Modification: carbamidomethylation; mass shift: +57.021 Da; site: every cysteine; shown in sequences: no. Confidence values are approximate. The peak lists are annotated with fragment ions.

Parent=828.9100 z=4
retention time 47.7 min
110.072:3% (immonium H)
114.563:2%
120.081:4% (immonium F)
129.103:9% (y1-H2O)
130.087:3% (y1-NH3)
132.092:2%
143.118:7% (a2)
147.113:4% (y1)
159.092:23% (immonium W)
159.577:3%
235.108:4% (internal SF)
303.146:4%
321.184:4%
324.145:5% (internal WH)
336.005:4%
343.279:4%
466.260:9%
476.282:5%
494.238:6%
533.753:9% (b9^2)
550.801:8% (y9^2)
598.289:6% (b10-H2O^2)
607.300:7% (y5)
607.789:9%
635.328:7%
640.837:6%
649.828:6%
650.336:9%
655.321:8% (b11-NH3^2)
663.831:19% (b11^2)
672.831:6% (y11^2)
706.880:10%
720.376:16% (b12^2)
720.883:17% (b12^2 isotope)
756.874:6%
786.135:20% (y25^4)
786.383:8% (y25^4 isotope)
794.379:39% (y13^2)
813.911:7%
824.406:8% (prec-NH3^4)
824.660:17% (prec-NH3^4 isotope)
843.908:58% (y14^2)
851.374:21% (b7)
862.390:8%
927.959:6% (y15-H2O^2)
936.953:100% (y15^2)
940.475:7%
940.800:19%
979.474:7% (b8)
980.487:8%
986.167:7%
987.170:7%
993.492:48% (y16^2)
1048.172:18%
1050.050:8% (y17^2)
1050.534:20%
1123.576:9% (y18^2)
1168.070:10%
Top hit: GIWHNNEKSFLIWVNEEDHTRVISMEK as its M+1 isotope 0.55 or GIWHN[Deamidated]NEKSFLIWVNEEDHTRVISMEK 0.20 or GIWHNN[Deamidated]EKSFLIWVNEEDHTRVISMEK 0.15
Protein: Creatine kinase U-type, mitochondrial (CKMT1A, P12532) | Protein positions: 249-275 | Protein's organism: Homo sapiens | Observed mass: 3311.611 Da (M+1 peak)

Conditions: Sample source (organism): Homo sapiens. Proteins were subjected to digestion with trypsin. The experiment used HCD for fragmentation.